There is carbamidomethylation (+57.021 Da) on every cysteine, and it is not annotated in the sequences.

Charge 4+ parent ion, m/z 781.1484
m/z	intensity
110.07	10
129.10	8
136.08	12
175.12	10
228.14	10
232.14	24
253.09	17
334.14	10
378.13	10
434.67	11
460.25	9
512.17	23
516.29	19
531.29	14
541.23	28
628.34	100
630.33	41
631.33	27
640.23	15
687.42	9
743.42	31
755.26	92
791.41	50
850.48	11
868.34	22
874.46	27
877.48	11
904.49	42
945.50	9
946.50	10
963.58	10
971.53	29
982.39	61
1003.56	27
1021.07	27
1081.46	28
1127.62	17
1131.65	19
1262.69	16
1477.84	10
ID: HDSGDQDINVVSTYISKMKVIYPAVEGR
Conf.: very high
Mods: none
Chemical formula: C136H217N37O45S
Mass error: +3.0 ppm
Matched intensity: 77%
Backbone bonds with an ion: 19 of 27
Protein: 5'-nucleotidase (NT5E, P21589)
Location: 518-545
Organism: Homo sapiens
Order not fixed by the main ion series: H1-D2, S3-D5, S12-I15, S16-K17, V25-E26
Ion assignments:
110.07	10	immonium H
129.10	8	n/a
136.08	12	immonium Y
175.12	10	y1
228.14	10	internal IN
232.14	24	y2
253.09	17	b2
334.14	10	n/a
378.13	10	b7^2
434.67	11	b8^2
460.25	9	y4
512.17	23	b5
516.29	19	n/a
531.29	14	y5
541.23	28	b10^2
628.34	100	y6
630.33	41	n/a
631.33	27	n/a
640.23	15	b6
687.42	9	n/a
743.42	31	n/a
755.26	92	b7
791.41	50	y7
850.48	11	n/a
868.34	22	b8
874.46	27	n/a
877.48	11	n/a
904.49	42	y8
945.50	9	n/a
946.50	10	n/a
963.58	10	n/a
971.53	29	y17^2
982.39	61	b9
1003.56	27	y9
1021.07	27	y18^2
1081.46	28	b10
1127.62	17	y20^2
1131.65	19	y10
1262.69	16	y11
1477.84	10	y13

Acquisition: Derived from Homo sapiens. The peptides come from proteins digested with trypsin. Fragmented by HCD.